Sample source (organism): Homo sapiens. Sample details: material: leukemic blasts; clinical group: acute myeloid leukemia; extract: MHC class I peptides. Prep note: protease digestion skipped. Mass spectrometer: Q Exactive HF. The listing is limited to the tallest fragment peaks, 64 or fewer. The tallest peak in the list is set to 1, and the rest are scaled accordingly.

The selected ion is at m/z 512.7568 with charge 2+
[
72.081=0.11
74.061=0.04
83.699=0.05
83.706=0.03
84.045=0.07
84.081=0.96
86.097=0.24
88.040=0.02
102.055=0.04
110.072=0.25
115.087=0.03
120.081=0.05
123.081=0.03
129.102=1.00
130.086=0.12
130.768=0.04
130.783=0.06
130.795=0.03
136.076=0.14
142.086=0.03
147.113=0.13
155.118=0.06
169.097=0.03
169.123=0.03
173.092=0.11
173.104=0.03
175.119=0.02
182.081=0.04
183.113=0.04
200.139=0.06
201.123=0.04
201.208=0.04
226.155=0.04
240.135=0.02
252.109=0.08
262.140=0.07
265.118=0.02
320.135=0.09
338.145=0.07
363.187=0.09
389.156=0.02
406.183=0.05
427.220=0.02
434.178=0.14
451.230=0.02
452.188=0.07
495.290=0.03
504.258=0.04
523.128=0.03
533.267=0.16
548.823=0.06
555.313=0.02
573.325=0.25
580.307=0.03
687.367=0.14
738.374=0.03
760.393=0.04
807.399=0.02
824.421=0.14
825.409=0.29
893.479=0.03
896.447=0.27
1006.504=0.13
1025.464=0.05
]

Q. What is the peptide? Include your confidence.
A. EAHNPLTDK
Match probability: 0.99

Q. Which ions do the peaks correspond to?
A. imm. T 74.061, imm. E-H2O 84.045, imm. K-NH3 84.081, imm. L/I 86.097, imm. D 88.040, a1 102.055, imm. H 110.072, y1-H2O 129.102, y1-NH3 130.086, y1 147.113, a2 173.092, y2 262.140, b3-H2O 320.135, b3 338.145, y3 363.187, internal-PLTD 427.220, b4-H2O 434.178, b4 452.188, y5-H2O 555.313, y5 573.325, y6 687.367, y7-NH3 807.399, y7 824.421

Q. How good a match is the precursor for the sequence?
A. A theoretical m/z of 512.7565 puts the error at +0.5 ppm.

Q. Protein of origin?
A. Metastasis-associated protein MTA1 (MTA1, Q13330), residues 200 to 208.

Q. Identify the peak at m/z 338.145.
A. The peak at m/z 338.145 comes from b3, that is, the first 3 residues (EAH), charge 1+.